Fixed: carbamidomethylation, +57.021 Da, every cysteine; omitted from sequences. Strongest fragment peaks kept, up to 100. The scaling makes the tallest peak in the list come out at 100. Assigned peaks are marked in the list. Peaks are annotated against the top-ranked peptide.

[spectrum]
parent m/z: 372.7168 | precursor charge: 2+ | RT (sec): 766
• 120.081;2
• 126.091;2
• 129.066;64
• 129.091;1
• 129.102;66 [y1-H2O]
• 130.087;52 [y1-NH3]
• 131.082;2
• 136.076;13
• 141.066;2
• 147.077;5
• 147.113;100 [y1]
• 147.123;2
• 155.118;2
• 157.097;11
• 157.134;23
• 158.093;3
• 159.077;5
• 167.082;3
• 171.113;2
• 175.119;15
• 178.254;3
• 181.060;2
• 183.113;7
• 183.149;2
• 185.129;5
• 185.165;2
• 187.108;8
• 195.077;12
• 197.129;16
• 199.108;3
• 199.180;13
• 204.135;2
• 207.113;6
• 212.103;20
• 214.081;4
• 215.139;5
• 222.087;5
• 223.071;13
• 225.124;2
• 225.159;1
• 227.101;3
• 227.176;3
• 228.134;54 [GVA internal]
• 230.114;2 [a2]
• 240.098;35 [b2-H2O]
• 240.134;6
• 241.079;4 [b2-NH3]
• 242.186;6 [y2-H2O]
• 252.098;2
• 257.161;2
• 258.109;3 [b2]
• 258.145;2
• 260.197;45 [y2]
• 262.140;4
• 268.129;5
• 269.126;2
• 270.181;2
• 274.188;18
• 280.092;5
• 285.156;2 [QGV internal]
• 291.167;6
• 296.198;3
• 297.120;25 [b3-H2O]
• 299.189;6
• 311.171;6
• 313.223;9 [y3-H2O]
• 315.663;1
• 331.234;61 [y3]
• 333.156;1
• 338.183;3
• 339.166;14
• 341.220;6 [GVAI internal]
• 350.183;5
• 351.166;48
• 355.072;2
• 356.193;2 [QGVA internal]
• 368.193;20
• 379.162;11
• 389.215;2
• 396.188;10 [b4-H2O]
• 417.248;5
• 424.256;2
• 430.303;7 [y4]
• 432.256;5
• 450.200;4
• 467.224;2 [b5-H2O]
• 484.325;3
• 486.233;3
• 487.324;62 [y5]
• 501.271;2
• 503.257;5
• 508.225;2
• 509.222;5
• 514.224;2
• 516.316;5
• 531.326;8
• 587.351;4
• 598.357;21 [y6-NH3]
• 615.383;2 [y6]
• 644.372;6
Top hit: EQGVAIK, confident
Formula: C32H57N9O11
Theoretical neutral mass: 743.4178 Da
Matched intensity: 52%
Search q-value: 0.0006
Measured neutral mass: 743.419 Da
Order taken from the database: none

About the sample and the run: This one is from Moorella thermoacetica ATCC 39073. Sample conditions: strain: ATCC 39073. The digestion used trypsin. Spectra were recorded on Orbitrap Fusion Lumos using HCD fragmentation.